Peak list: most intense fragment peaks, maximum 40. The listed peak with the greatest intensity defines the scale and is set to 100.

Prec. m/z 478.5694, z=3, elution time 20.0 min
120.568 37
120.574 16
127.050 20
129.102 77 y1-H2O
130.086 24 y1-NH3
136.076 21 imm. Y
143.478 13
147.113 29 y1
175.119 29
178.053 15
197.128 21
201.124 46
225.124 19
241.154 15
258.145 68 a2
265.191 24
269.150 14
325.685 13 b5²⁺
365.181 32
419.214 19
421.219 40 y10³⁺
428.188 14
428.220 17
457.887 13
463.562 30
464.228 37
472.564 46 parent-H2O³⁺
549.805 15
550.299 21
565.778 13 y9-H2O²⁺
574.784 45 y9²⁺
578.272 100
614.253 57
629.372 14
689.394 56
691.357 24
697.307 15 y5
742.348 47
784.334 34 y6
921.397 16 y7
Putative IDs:
1. D[Carbamidomethyl]LKVHSEEYEK [low]
2. [Carbamidomethyl]-DLKVHSEEYEK [very low]
3. DLK[Carbamidomethyl]VHSEEYEK [very low]
Positional isomers that this scan does not fully resolve.

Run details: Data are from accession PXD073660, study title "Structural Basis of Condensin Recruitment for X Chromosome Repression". Sample source (organism): Caenorhabditis elegans. Experimental condition: treatment: BS3 cross-linking; dose: 0.5 mM BS3; extract: in-gel trypsin digest of cross-linked bands. Proteins were digested with trypsin. Instrument for these spectra: Orbitrap Ascend.